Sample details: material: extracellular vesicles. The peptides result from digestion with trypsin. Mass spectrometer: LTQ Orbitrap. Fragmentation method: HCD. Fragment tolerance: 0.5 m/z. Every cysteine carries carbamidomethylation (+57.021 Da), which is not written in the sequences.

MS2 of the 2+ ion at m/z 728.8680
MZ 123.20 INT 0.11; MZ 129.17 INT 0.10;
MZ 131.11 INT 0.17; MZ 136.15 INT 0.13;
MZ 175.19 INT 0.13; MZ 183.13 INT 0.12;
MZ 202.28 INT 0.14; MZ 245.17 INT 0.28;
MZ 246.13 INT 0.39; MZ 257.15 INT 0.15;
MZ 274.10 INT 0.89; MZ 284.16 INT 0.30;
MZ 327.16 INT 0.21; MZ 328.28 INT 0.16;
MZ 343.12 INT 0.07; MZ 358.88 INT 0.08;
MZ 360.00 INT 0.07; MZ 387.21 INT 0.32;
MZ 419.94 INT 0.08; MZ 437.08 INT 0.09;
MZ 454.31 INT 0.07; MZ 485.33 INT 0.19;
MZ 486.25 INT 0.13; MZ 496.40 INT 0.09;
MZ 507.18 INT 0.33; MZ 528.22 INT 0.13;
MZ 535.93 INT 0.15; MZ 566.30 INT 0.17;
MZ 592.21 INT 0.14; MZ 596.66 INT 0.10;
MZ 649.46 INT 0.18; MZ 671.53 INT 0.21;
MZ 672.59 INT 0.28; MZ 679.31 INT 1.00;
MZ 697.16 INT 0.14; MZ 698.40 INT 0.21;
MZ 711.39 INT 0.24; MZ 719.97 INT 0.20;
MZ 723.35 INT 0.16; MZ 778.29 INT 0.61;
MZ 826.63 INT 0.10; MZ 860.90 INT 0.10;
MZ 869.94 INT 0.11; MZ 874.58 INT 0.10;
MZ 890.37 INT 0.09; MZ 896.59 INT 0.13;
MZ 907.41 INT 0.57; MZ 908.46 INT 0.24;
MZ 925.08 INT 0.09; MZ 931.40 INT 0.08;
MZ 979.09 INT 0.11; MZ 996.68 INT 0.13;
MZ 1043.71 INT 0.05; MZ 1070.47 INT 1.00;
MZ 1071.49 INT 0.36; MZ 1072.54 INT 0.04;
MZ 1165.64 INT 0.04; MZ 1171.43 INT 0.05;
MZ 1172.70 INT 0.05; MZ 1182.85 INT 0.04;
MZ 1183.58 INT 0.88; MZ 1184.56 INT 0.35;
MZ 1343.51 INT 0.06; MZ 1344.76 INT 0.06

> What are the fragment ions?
{"175.19": "y(1)", "507.18": "y(4)", "907.41": "y(8)", "454.31": "y(8)++", "1070.47": "y(9)", "535.93": "y(9)++", "1183.58": "y(10)", "592.21": "y(10)++", "1343.51": "y(11)", "274.10": "b(2)", "387.21": "b(3)", "343.12": "y(3)-NH3", "890.37": "y(8)-NH3", "1165.64": "y(10)-H2O", "246.13": "a(2)", "679.31": "y(6) or b(5)", "778.29": "y(7) or b(6)", "719.97": "parent-H2O++", "136.15": "immonium Y", "908.46": "y(8) iso1", "1071.49": "y(9) iso1", "1184.56": "y(10) iso1"}

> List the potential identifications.
ICLYEVGDFKGR (99%)